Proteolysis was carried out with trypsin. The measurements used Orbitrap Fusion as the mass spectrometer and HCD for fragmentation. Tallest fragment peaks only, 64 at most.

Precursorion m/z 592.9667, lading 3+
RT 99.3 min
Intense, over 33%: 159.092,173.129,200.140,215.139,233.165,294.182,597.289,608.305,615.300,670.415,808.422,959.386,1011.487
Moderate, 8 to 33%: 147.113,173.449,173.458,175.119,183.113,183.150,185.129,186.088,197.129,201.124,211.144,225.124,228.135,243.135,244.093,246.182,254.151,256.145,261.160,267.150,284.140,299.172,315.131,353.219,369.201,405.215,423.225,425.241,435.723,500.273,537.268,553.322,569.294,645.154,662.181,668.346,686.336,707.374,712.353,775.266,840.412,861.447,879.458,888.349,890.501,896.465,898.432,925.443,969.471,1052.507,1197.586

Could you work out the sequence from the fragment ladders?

For precursor m/z 592.9667 and charge 3+: neutral mass 1775.878 Da.

y ions: C-terminus first, starting mass water plus a proton (19.018):
y1 147.113: +128.095 = K
y2 294.182: +147.069 = F
y3 423.225: +129.043 = E
y4 537.268: +114.043 = N
y5 608.305: +71.037 = A
y6 707.374: +99.069 = V
y7 808.422: +101.048 = T
y8 879.458: +71.036 = A
From the final y ion to the whole peptide (MH+): 897.43 = an open gap

We read the b series from the N-terminus, starting from a proton (1.007):
b 500.273: +499.266 = an open gap
b 615.300: +115.027 = D
b 712.353: +97.053 = P
b 898.432: +186.079 = W
b 969.471: +71.039 = A

Putting the steps together: {499.266}DPWATVANEFK. This is not a full sequence.

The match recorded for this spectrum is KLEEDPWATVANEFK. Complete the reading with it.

KLEE weighs 499.264, for the gap of 499.266.
Total: 1775.873 Da calculated, 1775.878 Da from the precursor.

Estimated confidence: very high, 99%
Fragment matches:
m/z 147.113: y1
m/z 159.092: Imm-W
m/z 173.129: internal TV-CO
m/z 183.113: internal TV-H2O
m/z 186.088: internal AN
m/z 201.124: internal TV
m/z 215.139: internal LE-CO
m/z 225.124: internal LE-H2O
m/z 243.135: internal LE
m/z 244.093: internal NE
m/z 256.145: internal PW-CO
m/z 284.140: internal PW
m/z 294.182: y2
m/z 315.131: internal ANE
m/z 353.219: b3-H2O
m/z 405.215: y3-H2O
m/z 423.225: y3
m/z 500.273: b4
m/z 537.268: y4
m/z 597.289: b5-H2O
m/z 608.305: y5
m/z 615.300: b5
m/z 707.374: y6
m/z 712.353: b6
m/z 808.422: y7
m/z 861.447: y8-H2O
m/z 879.458: y8
m/z 898.432: b7
m/z 969.471: b8
m/z 1052.507: b9-H2O